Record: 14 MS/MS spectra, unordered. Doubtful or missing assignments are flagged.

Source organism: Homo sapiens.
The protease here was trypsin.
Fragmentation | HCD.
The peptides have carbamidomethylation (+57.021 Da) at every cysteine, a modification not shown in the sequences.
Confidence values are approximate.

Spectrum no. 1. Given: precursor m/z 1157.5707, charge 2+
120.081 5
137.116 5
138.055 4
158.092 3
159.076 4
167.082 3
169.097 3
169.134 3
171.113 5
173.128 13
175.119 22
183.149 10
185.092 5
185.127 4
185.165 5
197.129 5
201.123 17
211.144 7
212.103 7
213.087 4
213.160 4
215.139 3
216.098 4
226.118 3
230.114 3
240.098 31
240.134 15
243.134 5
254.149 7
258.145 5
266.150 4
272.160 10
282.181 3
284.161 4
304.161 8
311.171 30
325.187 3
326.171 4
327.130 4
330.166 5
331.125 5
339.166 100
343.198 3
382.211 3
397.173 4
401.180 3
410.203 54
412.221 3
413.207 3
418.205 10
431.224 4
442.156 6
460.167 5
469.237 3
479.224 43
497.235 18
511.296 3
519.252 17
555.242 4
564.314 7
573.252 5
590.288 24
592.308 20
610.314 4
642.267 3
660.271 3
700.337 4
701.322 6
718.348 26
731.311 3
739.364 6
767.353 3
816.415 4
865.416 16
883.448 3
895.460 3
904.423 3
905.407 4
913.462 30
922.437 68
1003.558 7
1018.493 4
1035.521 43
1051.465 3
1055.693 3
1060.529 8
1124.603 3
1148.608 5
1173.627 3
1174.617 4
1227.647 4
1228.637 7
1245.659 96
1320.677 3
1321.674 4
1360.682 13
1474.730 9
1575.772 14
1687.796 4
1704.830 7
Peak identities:
m/z 175.119: y1 +R
m/z 304.161: y2 +E
m/z 418.205: y3 +N
m/z 519.252: y4 +T
m/z 590.288: y5 +A
m/z 718.348: y6 +Q
m/z 865.416: y7 +F
m/z 922.437: y8 +G
m/z 1035.521: y9 +L
m/z 1148.608: y10 +I
m/z 1245.659: y11 +P
m/z 1360.682: y12 +D
m/z 1474.730: y13 +N
m/z 1575.772: y14 +T
m/z 1704.830: y15 +E
m/z 240.098: b2 +(pyro)-QQ
m/z 339.166: b3 +V
m/z 410.203: b4 +A
m/z 497.235: b5 +S
m/z 610.314: b6 +L
m/z 739.364: b7 +E
m/z 158.092: y1-NH3
m/z 401.180: y3-NH3
m/z 700.337: y6-H2O
m/z 701.322: y6-NH3
m/z 904.423: y8-H2O
m/z 905.407: y8-NH3
m/z 1018.493: y9-NH3
m/z 1227.647: y11-H2O
m/z 1228.637: y11-NH3
m/z 1687.796: y15-NH3
m/z 479.224: b5-H2O
m/z 592.308: b6-H2O
m/z 1051.465: b10-H2O
m/z 212.103: a2
m/z 311.171: a3
m/z 382.211: a4
m/z 469.237: a5
m/z 159.076: internal AS
m/z 171.113: internal VA
m/z 173.128: internal SL-CO
m/z 183.149: internal PI-CO
m/z 185.092: internal DP-CO
m/z 201.123: internal SL
m/z 211.144: internal PI
m/z 213.087: internal DP
m/z 215.139: internal LE-CO
m/z 216.098: internal TN
m/z 240.134: internal VAS-H2O
m/z 243.134: internal LE
m/z 254.149: internal ASL-H2O
m/z 258.145: internal VAS
m/z 272.160: internal ASL
m/z 326.171: internal DPI
m/z 327.130: internal NDP
m/z 330.166: internal SLE
m/z 331.125: internal TND
m/z 460.167: internal ETND
m/z 120.081: imm(F)
Top candidate: (pyro)-QQVASLETNDPILGFQATNER (confidence 99%)

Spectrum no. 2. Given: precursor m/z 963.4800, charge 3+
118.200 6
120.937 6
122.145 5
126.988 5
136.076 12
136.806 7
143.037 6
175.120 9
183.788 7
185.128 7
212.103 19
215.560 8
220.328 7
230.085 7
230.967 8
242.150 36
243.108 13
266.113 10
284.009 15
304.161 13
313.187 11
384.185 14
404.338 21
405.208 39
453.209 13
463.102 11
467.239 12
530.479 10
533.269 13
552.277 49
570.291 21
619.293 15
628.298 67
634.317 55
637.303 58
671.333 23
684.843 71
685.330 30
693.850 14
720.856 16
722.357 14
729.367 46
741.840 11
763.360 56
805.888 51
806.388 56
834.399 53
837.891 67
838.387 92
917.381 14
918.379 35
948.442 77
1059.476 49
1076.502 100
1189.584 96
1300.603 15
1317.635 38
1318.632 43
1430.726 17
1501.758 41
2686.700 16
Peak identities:
m/z 175.120: y1 +R
m/z 304.161: y2 +E
m/z 405.208: y3 +T
m/z 533.269: y4 +Q
m/z 634.317: y5 +T
m/z 763.360: y6 +E
m/z 834.399: y7 +A
m/z 948.442: y8 +N
m/z 1076.502: y9 +Q
m/z 1189.584: y10 +L
m/z 1317.635: y11 +Q
m/z 1430.726: y12 +L
m/z 1501.758: y13 +A
m/z 212.103: b2 +NP
m/z 384.185: b4 +AT
m/z 570.291: b6 +SV
m/z 671.333: b7 +T
m/z 1059.476: y9-NH3
m/z 1300.603: y11-NH3
m/z 266.113: b3-NH3
m/z 453.209: b5-H2O
m/z 552.277: b6-H2O
m/z 185.128: internal LA
m/z 242.150: internal LQ
m/z 243.108: internal QN
m/z 313.187: internal ALQ
m/z 1318.632: y11 iso1
Top candidate: NPATSVTSQGTQTLALQLQNAETQTER selected as M+1 (confidence 90%)

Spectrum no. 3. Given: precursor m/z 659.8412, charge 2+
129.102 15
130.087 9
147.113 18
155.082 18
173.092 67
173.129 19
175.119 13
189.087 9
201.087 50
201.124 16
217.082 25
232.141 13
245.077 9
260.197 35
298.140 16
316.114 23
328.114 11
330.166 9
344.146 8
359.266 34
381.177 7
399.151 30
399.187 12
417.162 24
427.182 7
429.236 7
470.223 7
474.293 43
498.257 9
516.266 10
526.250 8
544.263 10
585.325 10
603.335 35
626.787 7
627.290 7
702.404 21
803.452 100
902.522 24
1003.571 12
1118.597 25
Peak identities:
m/z 147.113: y1 +K
m/z 260.197: y2 +L
m/z 359.266: y3 +V
m/z 474.293: y4 +N(deam)
m/z 603.335: y5 +E
m/z 702.404: y6 +V
m/z 803.452: y7 +T
m/z 902.522: y8 +V
m/z 1003.571: y9 +T
m/z 1118.597: y10 +D
m/z 201.087: b2 +AE
m/z 316.114: b3 +D
m/z 417.162: b4 +T
m/z 129.102: y1-H2O
m/z 130.087: y1-NH3
m/z 585.325: y5-H2O
m/z 399.151: b4-H2O
m/z 173.092: a2
m/z 173.129: internal TV-CO
m/z 189.087: internal DT-CO
m/z 201.124: internal TV
m/z 217.082: internal DT
m/z 245.077: internal ED
m/z 330.166: internal TVE
m/z 344.146: internal VEN(deam)
m/z 429.236: internal VTVE
Top candidate: AEDTVTVEN(deam)VLK (confidence 99%)

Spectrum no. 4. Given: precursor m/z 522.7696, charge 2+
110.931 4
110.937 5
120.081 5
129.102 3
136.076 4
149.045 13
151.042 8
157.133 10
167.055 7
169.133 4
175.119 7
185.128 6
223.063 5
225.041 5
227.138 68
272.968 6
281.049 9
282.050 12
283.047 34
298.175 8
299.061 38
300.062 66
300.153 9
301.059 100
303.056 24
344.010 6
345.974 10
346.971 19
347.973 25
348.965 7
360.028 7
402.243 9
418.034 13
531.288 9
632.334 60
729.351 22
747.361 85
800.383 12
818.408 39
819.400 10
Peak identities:
m/z 175.119: y1 +R
m/z 402.243: y3 +NL
m/z 531.288: y4 +E
m/z 632.334: y5 +T
m/z 747.361: y6 +D
m/z 227.138: b2 +(ac)-AL
m/z 298.175: b3 +A
m/z 729.351: y6-H2O
m/z 800.383: y7-H2O
m/z 157.133: internal LA-CO
m/z 185.128: internal LA
m/z 300.153: internal LAD
Top candidate: (ac)-ALADTENLR (confidence 99%)

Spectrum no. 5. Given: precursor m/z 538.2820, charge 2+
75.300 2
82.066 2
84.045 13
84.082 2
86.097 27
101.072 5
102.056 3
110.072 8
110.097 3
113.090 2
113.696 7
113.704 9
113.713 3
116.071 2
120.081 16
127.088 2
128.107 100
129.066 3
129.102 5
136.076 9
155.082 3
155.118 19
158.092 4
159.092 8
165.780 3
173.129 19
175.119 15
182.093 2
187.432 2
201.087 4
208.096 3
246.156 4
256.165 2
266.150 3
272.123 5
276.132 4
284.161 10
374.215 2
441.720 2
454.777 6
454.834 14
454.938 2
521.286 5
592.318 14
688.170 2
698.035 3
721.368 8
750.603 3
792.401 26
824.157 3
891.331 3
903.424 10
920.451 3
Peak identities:
m/z 175.119: y1 +R
m/z 246.156: y2 +A
m/z 374.215: y3 +Q
m/z 521.286: y4 +F
m/z 592.318: y5 +A
m/z 721.368: y6 +E
m/z 792.401: y7 +A
m/z 920.451: y8 +Q
m/z 284.161: b2 +(ac)-LQ
m/z 158.092: y1-NH3
m/z 903.424: y8-NH3
m/z 266.150: b2-H2O
m/z 128.107: a1
m/z 256.165: a2
m/z 201.087: internal AE
m/z 272.123: internal AEA
m/z 276.132: internal FQ
m/z 84.045: imm(E-H2O)
m/z 86.097: imm(L/I)
m/z 101.072: imm(Q)
m/z 102.056: imm(E)
m/z 120.081: imm(F)
Top candidate: (ac)-LQAEAFQAR (confidence 99%)

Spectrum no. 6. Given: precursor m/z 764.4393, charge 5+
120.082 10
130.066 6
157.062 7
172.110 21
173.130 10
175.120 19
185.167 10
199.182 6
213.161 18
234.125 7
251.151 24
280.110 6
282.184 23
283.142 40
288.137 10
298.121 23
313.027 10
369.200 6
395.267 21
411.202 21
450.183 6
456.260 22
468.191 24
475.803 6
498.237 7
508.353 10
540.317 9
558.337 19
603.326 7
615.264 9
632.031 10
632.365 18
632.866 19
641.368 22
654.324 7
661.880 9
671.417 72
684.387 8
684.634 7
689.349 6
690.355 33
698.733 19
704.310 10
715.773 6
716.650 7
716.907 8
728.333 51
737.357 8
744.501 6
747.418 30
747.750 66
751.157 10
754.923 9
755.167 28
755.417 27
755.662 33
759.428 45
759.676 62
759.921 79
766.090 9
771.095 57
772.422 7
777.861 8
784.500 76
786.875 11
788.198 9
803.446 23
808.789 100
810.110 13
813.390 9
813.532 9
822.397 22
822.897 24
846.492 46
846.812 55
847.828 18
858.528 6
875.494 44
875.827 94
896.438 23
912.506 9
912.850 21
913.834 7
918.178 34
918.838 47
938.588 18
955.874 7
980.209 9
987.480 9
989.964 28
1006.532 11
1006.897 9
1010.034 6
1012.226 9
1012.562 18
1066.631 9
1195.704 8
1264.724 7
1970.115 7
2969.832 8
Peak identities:
m/z 175.120: y1 +R
m/z 813.532: y7
m/z 540.317: y9²⁺ +EH
m/z 661.880: y11²⁺ +KD
m/z 747.418: y19³⁺
m/z 771.095: y20³⁺ +A
m/z 808.789: y21³⁺ +L
m/z 846.492: y22³⁺ +L
m/z 918.178: y24³⁺ +QS
m/z 1012.226: y27³⁺ +PGQ
m/z 282.184: b3 +IPA
m/z 395.267: b4 +L
m/z 508.353: b5 +L
m/z 671.417: b6 +Y
m/z 784.500: b7 +L
m/z 938.588: b9 +PG
m/z 1066.631: b10 +Q
m/z 283.142: internal PGQ
m/z 411.202: internal PGQQ
m/z 498.237: internal PGQQS
m/z 120.082: imm(F)
m/z 747.750: y19³⁺ iso1
m/z 1012.562: y27³⁺ iso1
Top candidate: IPALLYLPGQQSLLAFAEQRASKKDEHAELIVLR (confidence 90%)

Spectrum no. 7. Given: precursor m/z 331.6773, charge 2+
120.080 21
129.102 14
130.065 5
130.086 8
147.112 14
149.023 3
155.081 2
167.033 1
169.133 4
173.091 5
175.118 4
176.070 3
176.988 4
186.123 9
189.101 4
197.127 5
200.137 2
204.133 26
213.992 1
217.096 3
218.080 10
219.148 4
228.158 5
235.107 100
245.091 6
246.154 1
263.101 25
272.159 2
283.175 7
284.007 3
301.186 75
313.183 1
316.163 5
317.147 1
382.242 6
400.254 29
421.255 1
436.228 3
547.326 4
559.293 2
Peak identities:
m/z 147.112: y1 +K
m/z 204.133: y2 +G
m/z 301.186: y3 +P
m/z 400.254: y4 +V
m/z 547.326: y5 +F
m/z 263.101: b2 +N(deam)F
m/z 129.102: y1-H2O
m/z 130.086: y1-NH3
m/z 186.123: y2-H2O
m/z 283.175: y3-H2O
m/z 382.242: y4-H2O
m/z 245.091: b2-H2O
m/z 235.107: a2
m/z 155.081: internal PG
m/z 169.133: internal VP-CO
m/z 197.127: internal VP
m/z 120.080: imm(F)
Top candidate: N(deam)FVPGK (confidence 99%)

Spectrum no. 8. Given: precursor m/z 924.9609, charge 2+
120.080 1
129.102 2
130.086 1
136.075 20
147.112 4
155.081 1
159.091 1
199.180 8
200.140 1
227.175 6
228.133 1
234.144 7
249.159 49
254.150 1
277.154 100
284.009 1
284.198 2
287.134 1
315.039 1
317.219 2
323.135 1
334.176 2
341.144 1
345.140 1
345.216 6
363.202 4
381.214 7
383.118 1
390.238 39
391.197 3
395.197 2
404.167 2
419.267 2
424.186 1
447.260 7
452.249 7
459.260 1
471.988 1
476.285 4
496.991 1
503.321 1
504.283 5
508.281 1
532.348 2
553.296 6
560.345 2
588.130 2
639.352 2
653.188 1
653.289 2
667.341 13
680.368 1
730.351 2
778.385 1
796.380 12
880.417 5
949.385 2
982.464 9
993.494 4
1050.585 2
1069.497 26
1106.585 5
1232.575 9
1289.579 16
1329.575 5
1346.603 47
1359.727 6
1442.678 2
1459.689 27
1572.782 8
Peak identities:
m/z 147.112: y1 +K
m/z 234.144: y2 +S
m/z 381.214: y3 +F
m/z 452.249: y4 +A
m/z 553.296: y5 +T
m/z 667.341: y6 +N
m/z 796.380: y7 +E
m/z 982.464: y8 +W
m/z 1069.497: y9 +S
m/z 1232.575: y10 +Y
m/z 1289.579: y11 +G
m/z 1346.603: y12 +G
m/z 1459.689: y13 +L
m/z 730.351: y13²⁺
m/z 1572.782: y14 +I
m/z 277.154: b2 +IY
m/z 390.238: b3 +I
m/z 503.321: b4 +L
m/z 560.345: b5 +G
m/z 129.102: y1-H2O
m/z 130.086: y1-NH3
m/z 363.202: y3-H2O
m/z 778.385: y7-H2O
m/z 1329.575: y12-NH3
m/z 1442.678: y13-NH3
m/z 249.159: a2
m/z 532.348: a5
m/z 199.180: internal IL-CO
m/z 227.175: internal IL
m/z 228.133: internal LGG
m/z 284.198: internal ILG
m/z 287.134: internal NTA
m/z 345.140: internal ENT
m/z 391.197: internal LGGY
m/z 447.260: internal YILG
m/z 120.080: imm(F)
m/z 136.075: imm(Y)
m/z 159.091: imm(W)
Top candidate: IYILGGYSWENTAFSK (confidence 99%)

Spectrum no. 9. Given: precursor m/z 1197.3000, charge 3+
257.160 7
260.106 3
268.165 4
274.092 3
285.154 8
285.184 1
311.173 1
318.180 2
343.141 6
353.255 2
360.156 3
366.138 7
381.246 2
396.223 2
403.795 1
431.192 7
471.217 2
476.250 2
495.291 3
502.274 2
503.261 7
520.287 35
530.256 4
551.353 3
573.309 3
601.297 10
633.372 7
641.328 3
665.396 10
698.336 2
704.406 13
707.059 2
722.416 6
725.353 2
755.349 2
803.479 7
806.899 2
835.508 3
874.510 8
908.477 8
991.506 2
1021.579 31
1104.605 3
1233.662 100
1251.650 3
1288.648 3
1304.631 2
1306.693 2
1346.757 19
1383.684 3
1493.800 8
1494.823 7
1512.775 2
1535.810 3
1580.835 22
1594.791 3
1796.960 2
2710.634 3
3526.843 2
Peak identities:
m/z 520.287: y4
m/z 633.372: y5 +I
m/z 704.406: y6 +A
m/z 803.479: y7 +V
m/z 874.510: y8 +A
m/z 1021.579: y9 +F
m/z 1233.662: y11 +PD
m/z 1346.757: y12 +I
m/z 1493.800: y13 +F
m/z 1580.835: y14 +S
m/z 285.154: b4
m/z 495.291: b6 +PI
m/z 665.396: b8 +GI
m/z 722.416: b9 +G
m/z 835.508: b10 +I
m/z 1535.810: b17
m/z 502.274: y4-H2O
m/z 503.261: y4-NH3
m/z 257.160: a4
m/z 260.106: internal MQ
m/z 268.165: internal AVP
m/z 318.180: internal FAV
m/z 360.156: internal PDF
m/z 381.246: internal AVPI
m/z 431.192: internal PDFA
m/z 530.256: internal PDFAV
m/z 551.353: internal PIGIGI
m/z 601.297: internal PDFAVA
Top candidate: GGAVPIGIGIGNADITEMQTISFIPDFAVAIPTFR selected as M+1 (confidence 65%); alternatively GGAVPIGIGIGN(deam)ADITEMQTISFIPDFAVAIPTFR (confidence 20%)

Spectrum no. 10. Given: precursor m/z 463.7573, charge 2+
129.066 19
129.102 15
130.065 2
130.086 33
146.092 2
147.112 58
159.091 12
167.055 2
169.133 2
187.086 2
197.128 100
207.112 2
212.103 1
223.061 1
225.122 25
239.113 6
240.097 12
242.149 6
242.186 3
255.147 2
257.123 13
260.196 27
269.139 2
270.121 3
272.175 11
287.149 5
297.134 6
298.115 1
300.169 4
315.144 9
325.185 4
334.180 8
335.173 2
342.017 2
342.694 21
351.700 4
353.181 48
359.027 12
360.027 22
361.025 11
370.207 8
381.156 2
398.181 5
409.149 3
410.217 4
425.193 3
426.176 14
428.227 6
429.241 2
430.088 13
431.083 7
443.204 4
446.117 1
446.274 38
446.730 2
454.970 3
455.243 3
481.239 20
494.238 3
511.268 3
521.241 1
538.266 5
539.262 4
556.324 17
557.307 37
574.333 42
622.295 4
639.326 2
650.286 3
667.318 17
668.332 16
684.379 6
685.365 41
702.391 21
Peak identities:
m/z 147.112: y1 +K
m/z 260.196: y2 +I
m/z 446.274: y3 +W
m/z 574.333: y4 +Q
m/z 702.391: y5 +Q
m/z 351.700: y5²⁺
m/z 225.122: b2 +(pyro)-QI
m/z 353.181: b3 +Q
m/z 481.239: b4 +Q
m/z 667.318: b5 +W
m/z 129.102: y1-H2O
m/z 130.086: y1-NH3
m/z 242.186: y2-H2O
m/z 556.324: y4-H2O
m/z 557.307: y4-NH3
m/z 685.365: y5-NH3
m/z 207.112: b2-H2O
m/z 335.173: b3-H2O
m/z 650.286: b5-NH3
m/z 197.128: a2
m/z 325.185: a3
m/z 639.326: a5
m/z 455.243: prec-NH3²⁺
m/z 242.149: internal IQ
m/z 257.123: internal QQ
m/z 272.175: internal WI-CO
m/z 287.149: internal QW-CO
m/z 300.169: internal WI
m/z 315.144: internal QW
m/z 370.207: internal IQQ
m/z 428.227: internal QWI
m/z 443.204: internal QQW
m/z 159.091: imm(W)
Top candidate: (pyro)-QIQQWIK (confidence 99%)

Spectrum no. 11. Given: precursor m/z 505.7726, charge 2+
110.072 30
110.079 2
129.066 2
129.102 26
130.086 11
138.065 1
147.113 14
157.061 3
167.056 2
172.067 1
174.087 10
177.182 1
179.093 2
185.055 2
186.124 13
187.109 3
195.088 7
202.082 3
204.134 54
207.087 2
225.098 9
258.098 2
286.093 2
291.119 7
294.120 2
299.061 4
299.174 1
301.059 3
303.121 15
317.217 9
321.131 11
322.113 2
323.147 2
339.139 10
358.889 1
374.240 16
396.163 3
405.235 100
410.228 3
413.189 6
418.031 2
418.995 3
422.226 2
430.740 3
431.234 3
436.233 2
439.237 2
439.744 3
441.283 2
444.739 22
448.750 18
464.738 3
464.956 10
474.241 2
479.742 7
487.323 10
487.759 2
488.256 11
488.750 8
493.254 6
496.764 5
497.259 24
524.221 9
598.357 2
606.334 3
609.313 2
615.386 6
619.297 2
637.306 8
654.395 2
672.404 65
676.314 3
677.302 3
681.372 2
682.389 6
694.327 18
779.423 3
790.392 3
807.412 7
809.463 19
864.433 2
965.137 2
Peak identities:
m/z 147.113: y1 +K
m/z 204.134: y2 +G
m/z 317.217: y3 +L
m/z 374.240: y4 +G
m/z 487.323: y5 +L
m/z 615.386: y6 +Q
m/z 672.404: y7 +G
m/z 809.463: y8 +H
m/z 405.235: y8²⁺
m/z 448.750: y9²⁺ +S
m/z 202.082: b2 +NS
m/z 339.139: b3 +H
m/z 396.163: b4 +G
m/z 524.221: b5 +Q
m/z 637.306: b6 +L
m/z 694.327: b7 +G
m/z 807.412: b8 +L
m/z 864.433: b9 +G
m/z 129.102: y1-H2O
m/z 130.086: y1-NH3
m/z 186.124: y2-H2O
m/z 187.109: y2-NH3
m/z 598.357: y6-NH3
m/z 439.744: y9-H2O²⁺
m/z 185.055: b2-NH3
m/z 321.131: b3-H2O
m/z 322.113: b3-NH3
m/z 619.297: b6-H2O
m/z 676.314: b7-H2O
m/z 677.302: b7-NH3
m/z 790.392: b8-NH3
m/z 174.087: a2
m/z 609.313: a6
m/z 496.764: prec-H2O²⁺
m/z 497.259: prec-NH3²⁺
m/z 195.088: internal HG
m/z 207.087: internal SH-H2O
m/z 225.098: internal SH
m/z 299.174: internal GQL
m/z 323.147: internal HGQ
m/z 436.233: internal HGQL
m/z 110.072: imm(H)
Top candidate: NSHGQLGLGK (confidence 99%)

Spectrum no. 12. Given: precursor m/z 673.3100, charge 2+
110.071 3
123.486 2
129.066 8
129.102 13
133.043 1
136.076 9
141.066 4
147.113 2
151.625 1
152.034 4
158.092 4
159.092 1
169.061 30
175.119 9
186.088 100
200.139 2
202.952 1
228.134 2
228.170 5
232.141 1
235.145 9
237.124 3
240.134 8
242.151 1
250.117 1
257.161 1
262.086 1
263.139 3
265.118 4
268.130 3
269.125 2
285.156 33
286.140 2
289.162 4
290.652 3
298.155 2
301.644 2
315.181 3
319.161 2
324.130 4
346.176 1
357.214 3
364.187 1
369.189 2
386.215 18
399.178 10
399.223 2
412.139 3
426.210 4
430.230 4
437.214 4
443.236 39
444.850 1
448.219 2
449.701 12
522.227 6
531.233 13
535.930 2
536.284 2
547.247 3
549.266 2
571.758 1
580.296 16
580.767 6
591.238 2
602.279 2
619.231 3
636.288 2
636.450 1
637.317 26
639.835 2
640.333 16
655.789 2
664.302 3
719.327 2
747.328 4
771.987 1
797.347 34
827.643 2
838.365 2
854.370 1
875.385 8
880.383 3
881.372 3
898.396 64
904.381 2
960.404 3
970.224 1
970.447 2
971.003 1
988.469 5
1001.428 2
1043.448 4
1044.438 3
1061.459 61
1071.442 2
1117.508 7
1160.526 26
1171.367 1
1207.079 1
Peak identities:
m/z 175.119: y1 +R
m/z 232.141: y2 +G
m/z 289.162: y3 +G
m/z 386.215: y4 +P
m/z 443.236: y5 +G
m/z 580.296: y6 +H
m/z 290.652: y6²⁺
m/z 637.317: y7 +G
m/z 319.161: y7²⁺
m/z 797.347: y8 +C
m/z 399.178: y8²⁺
m/z 898.396: y9 +T
m/z 449.701: y9²⁺
m/z 1061.459: y10 +Y
m/z 531.233: y10²⁺
m/z 1160.526: y11 +V
m/z 580.767: y11²⁺
m/z 186.088: b2 +GQ
m/z 285.156: b3 +V
m/z 448.219: b4 +Y
m/z 549.266: b5 +T
m/z 960.404: b9
m/z 369.189: y4-NH3
m/z 426.210: y5-NH3
m/z 880.383: y9-H2O
m/z 881.372: y9-NH3
m/z 1043.448: y10-H2O
m/z 1044.438: y10-NH3
m/z 522.227: y10-H2O²⁺
m/z 571.758: y11-H2O²⁺
m/z 636.288: y12-NH3²⁺
m/z 169.061: b2-NH3
m/z 268.130: b3-NH3
m/z 158.092: a2
m/z 257.161: a3
m/z 664.302: prec-H2O²⁺
m/z 200.139: internal QV-CO
m/z 228.134: internal QV
m/z 235.145: internal VY-CO
m/z 237.124: internal YT-CO
m/z 262.086: internal TC
m/z 263.139: internal VY
m/z 265.118: internal YT
m/z 269.125: internal GPGG
m/z 346.176: internal VYT-H2O
m/z 364.187: internal VYT
m/z 412.139: internal CGHG
m/z 110.071: imm(H)
m/z 133.043: imm(C(cam))
m/z 136.076: imm(Y)
Top candidate: GQVYTCGHGPGGR (confidence 99%)

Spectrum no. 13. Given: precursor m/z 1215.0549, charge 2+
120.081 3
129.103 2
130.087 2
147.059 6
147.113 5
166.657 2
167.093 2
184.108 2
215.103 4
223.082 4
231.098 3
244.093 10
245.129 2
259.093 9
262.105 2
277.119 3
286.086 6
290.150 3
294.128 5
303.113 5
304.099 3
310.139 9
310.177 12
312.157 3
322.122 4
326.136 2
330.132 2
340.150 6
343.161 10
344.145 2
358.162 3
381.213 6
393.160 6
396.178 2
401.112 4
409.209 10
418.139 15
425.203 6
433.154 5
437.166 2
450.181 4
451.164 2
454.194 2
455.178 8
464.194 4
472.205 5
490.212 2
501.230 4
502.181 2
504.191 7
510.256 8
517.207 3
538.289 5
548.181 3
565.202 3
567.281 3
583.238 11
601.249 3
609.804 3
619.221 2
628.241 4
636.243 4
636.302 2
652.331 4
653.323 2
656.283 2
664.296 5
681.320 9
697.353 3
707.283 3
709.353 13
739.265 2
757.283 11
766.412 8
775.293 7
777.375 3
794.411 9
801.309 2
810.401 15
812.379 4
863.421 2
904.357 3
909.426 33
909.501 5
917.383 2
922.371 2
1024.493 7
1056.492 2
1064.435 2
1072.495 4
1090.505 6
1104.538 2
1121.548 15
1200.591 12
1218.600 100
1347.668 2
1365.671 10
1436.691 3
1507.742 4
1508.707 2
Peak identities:
m/z 147.113: y1 +K
m/z 310.177: y2 +Y
m/z 425.203: y3 +D
m/z 538.289: y4 +L
m/z 652.331: y5 +N
m/z 709.353: y6 +G
m/z 810.401: y7 +T
m/z 1024.493: y9 +DV
m/z 1121.548: y10 +P
m/z 1218.600: y11 +P
m/z 609.804: y11²⁺
m/z 1365.671: y12 +F
m/z 1507.742: y14 +AA
m/z 775.293: b6
m/z 1064.435: b9 +FAA
m/z 129.103: y1-H2O
m/z 130.087: y1-NH3
m/z 1200.591: y11-H2O
m/z 1347.668: y12-H2O
m/z 757.283: b6-H2O
m/z 904.357: b7-H2O
m/z 215.103: internal VD
m/z 244.093: internal DQ
m/z 245.129: internal FP
m/z 290.150: internal FAA
m/z 310.139: internal PPD
m/z 312.157: internal PDV
m/z 326.136: internal EVD-H2O
m/z 343.161: internal VDQ
m/z 344.145: internal EVD
m/z 409.209: internal PPDV
m/z 472.205: internal EVDQ
m/z 510.256: internal PPDVT
m/z 567.281: internal PPDVTG
m/z 120.081: imm(F)
Top candidate: (carb)-EEVDQMFAAFPPDVTGNLDYK (confidence 99%)

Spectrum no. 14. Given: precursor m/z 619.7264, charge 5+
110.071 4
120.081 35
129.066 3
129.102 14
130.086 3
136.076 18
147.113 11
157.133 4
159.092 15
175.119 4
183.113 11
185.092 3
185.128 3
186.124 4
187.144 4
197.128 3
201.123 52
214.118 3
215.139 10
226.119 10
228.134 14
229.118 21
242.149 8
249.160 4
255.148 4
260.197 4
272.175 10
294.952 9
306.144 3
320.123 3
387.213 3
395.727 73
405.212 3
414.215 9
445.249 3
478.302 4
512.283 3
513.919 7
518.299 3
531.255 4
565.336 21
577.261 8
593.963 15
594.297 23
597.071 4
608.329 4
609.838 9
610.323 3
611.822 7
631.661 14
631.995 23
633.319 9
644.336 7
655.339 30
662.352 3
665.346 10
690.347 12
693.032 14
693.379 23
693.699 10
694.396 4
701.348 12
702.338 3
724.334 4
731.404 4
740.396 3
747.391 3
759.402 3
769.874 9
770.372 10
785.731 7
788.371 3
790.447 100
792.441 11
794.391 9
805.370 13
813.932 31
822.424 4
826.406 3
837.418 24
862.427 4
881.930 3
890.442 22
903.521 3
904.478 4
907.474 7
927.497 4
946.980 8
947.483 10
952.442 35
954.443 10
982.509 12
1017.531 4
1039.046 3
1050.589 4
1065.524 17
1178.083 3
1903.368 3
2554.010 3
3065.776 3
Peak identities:
m/z 175.119: y1 +R
m/z 608.329: y5
m/z 665.346: y6 +G
m/z 794.391: y7 +E
m/z 907.474: y8 +L
m/z 701.348: y12²⁺
m/z 769.874: y13²⁺ +H
m/z 826.406: y14²⁺ +L
m/z 890.442: y16²⁺ +GA
m/z 593.963: y16³⁺
m/z 946.980: y17²⁺ +L
m/z 631.661: y17³⁺
m/z 982.509: y18²⁺ +A
m/z 655.339: y18³⁺
m/z 1039.046: y19²⁺ +L
m/z 693.032: y19³⁺
m/z 747.391: y20³⁺ +Y
m/z 129.066: b2 +GA
m/z 228.134: b3 +V
m/z 414.215: b4 +W
m/z 740.396: b7 +LNV
m/z 1017.531: b9 +NY
m/z 881.930: y16-NH3²⁺
m/z 837.418: b8-NH3
m/z 242.149: internal ALG
m/z 110.071: imm(H)
m/z 136.076: imm(Y)
m/z 159.092: imm(W)
m/z 594.297: y16³⁺ iso1
m/z 631.995: y17³⁺ iso1
m/z 770.372: y13²⁺ iso1
m/z 947.483: y17²⁺ iso1
Top candidate: GAVWLNVNYLALGALHHYGHLEGPHQAR selected as M+1 (confidence 90%)